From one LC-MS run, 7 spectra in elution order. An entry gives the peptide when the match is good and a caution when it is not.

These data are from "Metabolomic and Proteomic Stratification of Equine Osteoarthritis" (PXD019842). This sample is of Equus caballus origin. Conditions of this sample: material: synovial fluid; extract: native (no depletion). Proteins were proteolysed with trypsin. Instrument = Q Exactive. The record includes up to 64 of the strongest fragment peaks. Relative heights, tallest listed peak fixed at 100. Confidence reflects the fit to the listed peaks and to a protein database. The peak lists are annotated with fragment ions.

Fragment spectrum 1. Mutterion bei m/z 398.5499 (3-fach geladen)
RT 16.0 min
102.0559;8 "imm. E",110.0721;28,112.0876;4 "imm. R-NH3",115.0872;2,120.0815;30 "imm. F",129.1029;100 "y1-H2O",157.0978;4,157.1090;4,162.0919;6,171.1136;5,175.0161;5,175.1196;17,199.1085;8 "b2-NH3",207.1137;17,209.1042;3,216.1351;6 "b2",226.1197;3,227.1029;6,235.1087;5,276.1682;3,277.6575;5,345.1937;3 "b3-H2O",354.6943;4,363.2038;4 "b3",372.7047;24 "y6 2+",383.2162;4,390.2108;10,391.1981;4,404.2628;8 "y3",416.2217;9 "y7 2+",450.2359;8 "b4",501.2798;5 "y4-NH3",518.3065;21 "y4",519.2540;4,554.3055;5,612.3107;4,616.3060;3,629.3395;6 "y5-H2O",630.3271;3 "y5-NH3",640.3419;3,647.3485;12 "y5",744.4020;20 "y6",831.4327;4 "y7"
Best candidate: SKFSPENTRK - very strong, 99%
Formula: C51H84N16O17
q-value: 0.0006

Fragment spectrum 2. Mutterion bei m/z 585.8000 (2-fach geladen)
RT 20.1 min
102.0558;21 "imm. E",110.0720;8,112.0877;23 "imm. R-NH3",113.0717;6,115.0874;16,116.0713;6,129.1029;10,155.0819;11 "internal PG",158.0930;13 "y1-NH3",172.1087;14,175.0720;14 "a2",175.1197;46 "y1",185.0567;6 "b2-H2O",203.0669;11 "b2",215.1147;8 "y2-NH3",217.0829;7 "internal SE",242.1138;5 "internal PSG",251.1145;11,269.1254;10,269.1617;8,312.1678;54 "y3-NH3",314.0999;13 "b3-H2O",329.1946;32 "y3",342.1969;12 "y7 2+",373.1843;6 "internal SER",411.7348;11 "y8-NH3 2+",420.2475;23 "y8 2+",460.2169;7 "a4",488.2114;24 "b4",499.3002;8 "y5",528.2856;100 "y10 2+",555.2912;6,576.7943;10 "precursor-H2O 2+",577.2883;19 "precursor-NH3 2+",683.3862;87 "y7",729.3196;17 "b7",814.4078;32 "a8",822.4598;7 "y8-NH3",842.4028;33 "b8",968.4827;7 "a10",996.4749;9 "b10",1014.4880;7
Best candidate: DSERPSGIPGR - very strong, 99%
Formula: C47H79N17O18
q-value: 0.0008
Protein: Ig-like domain-containing protein (A0A3Q2I2H1)
Location: 50-60

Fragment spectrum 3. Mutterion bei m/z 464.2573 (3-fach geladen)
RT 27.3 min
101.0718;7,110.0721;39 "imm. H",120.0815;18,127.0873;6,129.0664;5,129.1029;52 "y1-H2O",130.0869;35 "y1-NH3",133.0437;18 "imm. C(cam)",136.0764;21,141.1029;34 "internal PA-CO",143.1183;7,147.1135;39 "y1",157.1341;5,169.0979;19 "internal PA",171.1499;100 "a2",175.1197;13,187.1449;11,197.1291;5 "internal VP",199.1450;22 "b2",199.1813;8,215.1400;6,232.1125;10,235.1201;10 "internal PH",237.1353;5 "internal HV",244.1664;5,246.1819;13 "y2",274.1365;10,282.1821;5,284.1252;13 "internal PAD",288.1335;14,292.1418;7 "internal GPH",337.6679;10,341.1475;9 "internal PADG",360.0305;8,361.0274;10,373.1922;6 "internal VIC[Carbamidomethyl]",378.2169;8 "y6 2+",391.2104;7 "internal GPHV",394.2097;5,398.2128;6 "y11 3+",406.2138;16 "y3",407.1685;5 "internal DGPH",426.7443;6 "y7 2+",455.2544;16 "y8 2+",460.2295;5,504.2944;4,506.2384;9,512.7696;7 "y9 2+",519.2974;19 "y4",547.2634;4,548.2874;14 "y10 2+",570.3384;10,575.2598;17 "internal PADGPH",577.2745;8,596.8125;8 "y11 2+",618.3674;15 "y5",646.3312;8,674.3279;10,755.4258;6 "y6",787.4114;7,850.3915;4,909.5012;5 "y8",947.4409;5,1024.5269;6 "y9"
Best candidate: VVPADGPHVIC[Carbamidomethyl]VK - very strong, 99%
Formula: C62H103N17O17S
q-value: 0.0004
Protein: Serotransferrin (TF, A0A5F5PPA5)
Location: 48-60

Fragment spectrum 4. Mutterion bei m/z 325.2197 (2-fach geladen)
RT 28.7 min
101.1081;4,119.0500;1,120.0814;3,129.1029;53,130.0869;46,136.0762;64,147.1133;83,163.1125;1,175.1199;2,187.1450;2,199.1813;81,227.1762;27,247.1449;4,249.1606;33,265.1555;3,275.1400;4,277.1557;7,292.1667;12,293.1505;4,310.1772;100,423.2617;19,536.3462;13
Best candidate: unidentified

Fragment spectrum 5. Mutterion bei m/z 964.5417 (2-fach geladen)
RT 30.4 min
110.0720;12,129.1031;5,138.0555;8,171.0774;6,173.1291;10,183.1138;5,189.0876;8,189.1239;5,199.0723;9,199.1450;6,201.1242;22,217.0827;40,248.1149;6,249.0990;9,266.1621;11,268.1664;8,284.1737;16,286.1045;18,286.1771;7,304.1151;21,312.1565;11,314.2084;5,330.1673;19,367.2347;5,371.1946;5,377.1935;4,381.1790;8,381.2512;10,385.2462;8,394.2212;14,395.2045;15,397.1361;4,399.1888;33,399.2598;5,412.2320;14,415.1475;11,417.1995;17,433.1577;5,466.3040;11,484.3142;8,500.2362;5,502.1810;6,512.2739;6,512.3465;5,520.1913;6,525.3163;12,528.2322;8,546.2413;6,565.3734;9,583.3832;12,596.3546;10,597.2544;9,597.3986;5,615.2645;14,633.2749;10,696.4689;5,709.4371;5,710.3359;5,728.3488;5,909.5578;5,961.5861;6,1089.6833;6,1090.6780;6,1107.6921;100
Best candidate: no peptide assigned

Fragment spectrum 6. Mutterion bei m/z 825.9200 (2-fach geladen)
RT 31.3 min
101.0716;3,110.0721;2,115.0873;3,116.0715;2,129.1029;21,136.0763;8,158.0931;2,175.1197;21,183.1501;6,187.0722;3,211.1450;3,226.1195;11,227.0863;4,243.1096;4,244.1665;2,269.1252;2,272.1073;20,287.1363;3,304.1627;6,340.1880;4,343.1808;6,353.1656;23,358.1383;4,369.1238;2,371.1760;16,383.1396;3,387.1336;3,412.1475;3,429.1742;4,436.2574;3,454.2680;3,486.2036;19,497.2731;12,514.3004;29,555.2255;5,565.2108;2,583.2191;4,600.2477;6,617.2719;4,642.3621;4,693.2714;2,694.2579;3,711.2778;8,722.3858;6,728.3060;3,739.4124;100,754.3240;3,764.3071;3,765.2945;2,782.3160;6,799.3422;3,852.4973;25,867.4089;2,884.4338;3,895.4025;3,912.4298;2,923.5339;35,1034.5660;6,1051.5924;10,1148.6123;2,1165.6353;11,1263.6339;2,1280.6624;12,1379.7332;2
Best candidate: no confident match

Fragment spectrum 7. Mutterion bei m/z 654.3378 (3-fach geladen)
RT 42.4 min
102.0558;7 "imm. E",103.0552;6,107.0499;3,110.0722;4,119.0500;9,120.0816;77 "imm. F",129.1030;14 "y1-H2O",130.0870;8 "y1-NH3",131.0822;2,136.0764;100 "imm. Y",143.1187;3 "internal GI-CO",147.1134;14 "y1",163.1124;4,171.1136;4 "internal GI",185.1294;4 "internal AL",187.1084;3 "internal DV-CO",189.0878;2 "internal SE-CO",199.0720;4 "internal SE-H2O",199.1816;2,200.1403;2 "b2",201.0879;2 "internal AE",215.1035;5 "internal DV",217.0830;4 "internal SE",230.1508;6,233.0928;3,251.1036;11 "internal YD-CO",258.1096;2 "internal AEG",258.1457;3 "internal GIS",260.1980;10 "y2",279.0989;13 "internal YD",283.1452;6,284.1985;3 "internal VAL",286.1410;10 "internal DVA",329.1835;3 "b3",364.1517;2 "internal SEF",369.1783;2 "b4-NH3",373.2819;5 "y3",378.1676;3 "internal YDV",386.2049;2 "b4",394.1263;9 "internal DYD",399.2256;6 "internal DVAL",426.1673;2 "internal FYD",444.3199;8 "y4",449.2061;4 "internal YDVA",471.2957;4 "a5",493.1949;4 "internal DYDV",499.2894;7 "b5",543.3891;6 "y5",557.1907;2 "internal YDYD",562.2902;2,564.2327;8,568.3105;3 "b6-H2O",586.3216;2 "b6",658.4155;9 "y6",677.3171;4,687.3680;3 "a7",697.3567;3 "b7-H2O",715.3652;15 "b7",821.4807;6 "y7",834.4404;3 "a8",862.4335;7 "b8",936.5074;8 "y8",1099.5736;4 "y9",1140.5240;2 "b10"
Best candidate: KAEGISEFYDYDVALIK - very strong, 99%
Formula: C91H137N19O29
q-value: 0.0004